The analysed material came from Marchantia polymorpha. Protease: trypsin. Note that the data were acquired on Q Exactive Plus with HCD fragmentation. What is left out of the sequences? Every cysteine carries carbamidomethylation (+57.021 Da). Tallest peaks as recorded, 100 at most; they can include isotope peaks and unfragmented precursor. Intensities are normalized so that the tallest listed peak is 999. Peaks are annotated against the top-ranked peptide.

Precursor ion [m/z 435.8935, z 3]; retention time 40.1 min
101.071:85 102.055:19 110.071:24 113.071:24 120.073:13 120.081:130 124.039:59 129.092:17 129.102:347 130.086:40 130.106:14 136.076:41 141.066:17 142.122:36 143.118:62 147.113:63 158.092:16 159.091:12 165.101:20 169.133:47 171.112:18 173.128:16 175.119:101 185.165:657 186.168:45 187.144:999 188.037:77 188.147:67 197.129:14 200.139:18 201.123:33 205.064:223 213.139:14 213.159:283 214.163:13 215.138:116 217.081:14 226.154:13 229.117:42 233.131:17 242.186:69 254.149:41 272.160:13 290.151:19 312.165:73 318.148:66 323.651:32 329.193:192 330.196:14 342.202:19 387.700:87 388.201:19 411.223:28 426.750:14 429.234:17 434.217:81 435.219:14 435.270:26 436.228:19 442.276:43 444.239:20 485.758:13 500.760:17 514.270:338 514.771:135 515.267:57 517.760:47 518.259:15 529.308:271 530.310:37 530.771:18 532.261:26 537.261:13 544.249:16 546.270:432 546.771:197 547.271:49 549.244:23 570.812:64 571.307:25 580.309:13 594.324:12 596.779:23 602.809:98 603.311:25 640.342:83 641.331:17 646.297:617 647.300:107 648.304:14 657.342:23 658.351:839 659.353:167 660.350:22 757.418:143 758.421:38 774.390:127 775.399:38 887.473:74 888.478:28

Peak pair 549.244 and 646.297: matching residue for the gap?
The residue matching the gap of 97.053 is proline (P), residue mass 97.053.

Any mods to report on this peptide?
Yes, it has oxidation on M4.

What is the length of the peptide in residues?
Length: 11 residues.

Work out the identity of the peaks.
a2 187.144; y5 646.297; y9^2 546.270; b5-H2O 514.270; GM[Oxidation] internal 205.064; y9^2 M+1 546.771; b7 757.418; y6 774.390; b2 215.138; y5 M+1 647.300; y1 175.119; y10^2 602.809; y6^2 387.700; y3 434.217; y7 887.473; IK internal 242.186; a2 M+1 188.147; LGM[Oxidation] internal 318.148; y10-CH4SO^2 570.812; LG-CO internal 143.118; y9^2 M+2 547.271; y8^2 517.760; b3-H2O 254.149; b7 M+1 758.421; y6 M+1 775.399; y5^2 323.651; y7 M+1 888.478; y10^2 M+1 603.311; y4 549.244; y7^2 444.239; y6^2 M+1 388.201; LG internal 171.112; y1-NH3 158.092; y8^2 M+1 518.259; y5 M+2 648.304; y3 M+1 435.219; b2-H2O 197.129; b3 272.160; y8-CH4SO^2 485.758; KP internal 226.154; y9-H2O^2 537.261

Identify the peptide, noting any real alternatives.
TLGM[Oxidation]IKPDCVR
How sure: 99%
Runners-up: none found
Apparently also in the isolation window: IVESIPGR [z=2] - b2 213.159; y3 329.193; b3 342.202; b4 429.234; y4 442.276; y5 529.308; y6 658.351